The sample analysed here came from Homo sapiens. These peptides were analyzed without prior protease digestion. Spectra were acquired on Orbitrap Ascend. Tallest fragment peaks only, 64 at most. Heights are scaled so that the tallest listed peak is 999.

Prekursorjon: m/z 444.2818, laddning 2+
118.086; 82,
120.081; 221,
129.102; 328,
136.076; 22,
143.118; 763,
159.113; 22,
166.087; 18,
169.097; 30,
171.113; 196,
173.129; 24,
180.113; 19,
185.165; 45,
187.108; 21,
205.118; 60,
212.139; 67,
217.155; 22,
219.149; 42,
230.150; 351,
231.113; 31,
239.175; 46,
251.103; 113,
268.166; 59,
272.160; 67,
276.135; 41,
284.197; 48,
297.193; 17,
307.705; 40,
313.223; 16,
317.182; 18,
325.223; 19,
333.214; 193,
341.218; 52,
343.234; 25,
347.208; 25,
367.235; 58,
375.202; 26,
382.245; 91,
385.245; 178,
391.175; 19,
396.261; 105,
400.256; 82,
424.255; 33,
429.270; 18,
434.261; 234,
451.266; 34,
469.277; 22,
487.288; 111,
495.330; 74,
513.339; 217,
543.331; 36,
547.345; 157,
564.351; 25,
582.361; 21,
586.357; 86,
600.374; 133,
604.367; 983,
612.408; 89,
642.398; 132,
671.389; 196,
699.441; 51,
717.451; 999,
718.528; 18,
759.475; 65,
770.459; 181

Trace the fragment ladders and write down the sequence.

In neutral form, the 2+ precursor at m/z 444.2818 has a mass of 886.549 Da.

y-ion series, C-terminus onward, starting at 19.018 (water plus a proton):
y1 118.086: +99.068 = V
y2 205.118: +87.032 = S
y3 333.214: +128.096 = K
y4 434.261: +101.047 = T
y5 547.345: +113.084 = L/I
y6 604.367: +57.022 = G
y7 717.451: +113.084 = L/I
From the last y ion to the intact peptide (MH+): 170.11 = a gap (could be A + V, or G + L/I, in either order)

b series, read from the N-terminus, beginning at a proton (1.007):
b2 171.113: +170.106 = a gap (could be A + V, or G + L/I, in either order)
b3 284.197: +113.084 = L/I
b4 341.218: +57.021 = G

Putting the steps together: <170.106>LGLTKSV. This is not a full sequence. Leu and Ile weigh the same, so both are written L.

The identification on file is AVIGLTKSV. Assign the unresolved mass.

AV weighs 170.106, for the gap of 170.106.
The whole peptide comes to 886.549 Da, against 886.549 measured.

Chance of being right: 99%
Annotated peaks: {"y1": 118.086, "y2": 205.118, "y3": 333.214, "y4": 434.261, "y5": 547.345, "y6": 604.367, "y7": 717.451, "b2": 171.113, "b3": 284.197, "b4": 341.218, "y2-H2O": 187.108, "y6-H2O": 586.357, "y7-H2O": 699.441, "a2": 143.118, "a4": 313.223, "internal-TK-H2O": 212.139, "internal-TK": 230.150, "internal-GLT": 272.160, "internal-TKS": 317.182, "internal-LTK-H2O": 325.223, "internal-LTK": 343.234, "internal-GLTK": 400.256}
Looks chimeric with: GAFVKPAVV, charge 2, m/z 444.27; its peaks: y2 217.155, b3 276.135, b4 375.202, y4 385.245, y5 513.339, y6 612.408, b7 671.389, y7 759.475, b8 770.459